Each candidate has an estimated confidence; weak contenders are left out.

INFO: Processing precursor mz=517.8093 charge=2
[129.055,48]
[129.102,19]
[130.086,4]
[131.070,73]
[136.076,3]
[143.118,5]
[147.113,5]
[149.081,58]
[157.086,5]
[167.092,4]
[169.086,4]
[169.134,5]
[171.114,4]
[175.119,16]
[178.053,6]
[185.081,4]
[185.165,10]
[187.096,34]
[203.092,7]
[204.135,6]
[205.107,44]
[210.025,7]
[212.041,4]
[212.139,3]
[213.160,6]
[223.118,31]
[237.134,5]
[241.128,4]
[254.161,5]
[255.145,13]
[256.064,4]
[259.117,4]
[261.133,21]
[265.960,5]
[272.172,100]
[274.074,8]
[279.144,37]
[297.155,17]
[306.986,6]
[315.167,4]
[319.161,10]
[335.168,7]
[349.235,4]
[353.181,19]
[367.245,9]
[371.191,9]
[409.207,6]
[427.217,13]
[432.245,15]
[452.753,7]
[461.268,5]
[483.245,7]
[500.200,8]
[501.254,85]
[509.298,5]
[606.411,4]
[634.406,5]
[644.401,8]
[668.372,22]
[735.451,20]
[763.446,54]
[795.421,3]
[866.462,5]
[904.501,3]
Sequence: IPRPAVEPR
Estimated probability: 95%
Formula: C46H79N15O12
Calculated mass: 1033.6033 Da
Bonds covered: 5 of 8
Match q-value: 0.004
From protein: RIKEN cDNA 4930407I10 gene (4930407I10Rik, D3Z5T8)
Position in protein: 1292-1300
Precursor neutral mass: 1033.604 Da
Residues the ladder does not order: P2-R3, P4-V6
Assignments:
y2	272.172
b7	763.446
y6	668.372
a7	735.451
y1	175.119
y2-NH3	255.145
b3	367.245
y8-NH3^2	452.753
b6	634.406
y2-H2O	254.161
y8^2	461.268
precursor-NH3^2	509.298
a6	606.411
b3-H2O	349.235
y8-NH3	904.501

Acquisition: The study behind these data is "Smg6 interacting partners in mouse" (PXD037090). The sample under study is from Mus musculus. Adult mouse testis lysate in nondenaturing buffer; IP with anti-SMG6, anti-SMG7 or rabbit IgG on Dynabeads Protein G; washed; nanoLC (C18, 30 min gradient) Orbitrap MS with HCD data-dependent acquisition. The protease used was trypsin. Acquisition: HCD on LTQ Orbitrap Elite.